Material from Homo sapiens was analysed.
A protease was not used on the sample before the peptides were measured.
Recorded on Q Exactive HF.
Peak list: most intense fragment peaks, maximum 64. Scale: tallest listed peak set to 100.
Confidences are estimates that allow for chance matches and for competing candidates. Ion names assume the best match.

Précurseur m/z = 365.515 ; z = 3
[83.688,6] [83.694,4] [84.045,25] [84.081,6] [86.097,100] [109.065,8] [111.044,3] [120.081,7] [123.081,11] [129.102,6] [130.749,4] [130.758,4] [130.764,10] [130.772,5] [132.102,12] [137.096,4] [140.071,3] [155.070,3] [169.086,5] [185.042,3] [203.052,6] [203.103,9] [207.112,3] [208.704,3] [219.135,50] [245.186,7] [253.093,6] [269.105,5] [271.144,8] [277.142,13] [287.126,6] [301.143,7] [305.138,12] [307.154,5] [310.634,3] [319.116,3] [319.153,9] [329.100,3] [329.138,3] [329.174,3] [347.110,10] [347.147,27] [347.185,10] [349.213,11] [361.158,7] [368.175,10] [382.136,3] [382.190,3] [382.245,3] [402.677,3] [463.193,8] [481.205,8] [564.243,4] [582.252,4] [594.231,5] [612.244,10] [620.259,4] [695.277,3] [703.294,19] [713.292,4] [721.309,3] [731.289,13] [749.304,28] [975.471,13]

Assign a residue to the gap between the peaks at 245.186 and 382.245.
Peak-to-peak difference 137.059; matches histidine (H), residue mass 137.059.

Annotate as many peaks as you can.
y1 132.10
y2 245.19
y3 382.25
b5 582.25
b6 713.29
y8-18 975.47
b5-18 564.24
b6-18 695.28
a2 203.10
int(HVM) 368.18
int(EDH) 382.14
int(MHL) 382.19
int(EDHV) 481.21
imm. E-18 84.05
imm. L/I 86.10

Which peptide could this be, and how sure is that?
  TEDHVMHLL: 0.99